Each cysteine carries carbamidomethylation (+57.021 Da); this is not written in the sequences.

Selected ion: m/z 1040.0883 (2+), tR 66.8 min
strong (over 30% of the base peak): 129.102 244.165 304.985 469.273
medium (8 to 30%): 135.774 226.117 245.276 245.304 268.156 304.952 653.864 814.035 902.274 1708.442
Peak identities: {"244.165": "y2 +PK", "469.273": "y4 +PQ", "129.102": "y1-H2O"}
First choice: KVVLQGSGEGTGLSALLPQPK
Match confidence: 60%
Precursor neutral mass: 2078.162 Da

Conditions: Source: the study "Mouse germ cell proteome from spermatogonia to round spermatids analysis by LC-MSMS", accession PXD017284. The sample derives from Mus musculus. The sample: material: male germ cells; fraction: fraction 5. Proteins were proteolysed with trypsin. MS/MS on Q Exactive HF, fragmentation by HCD.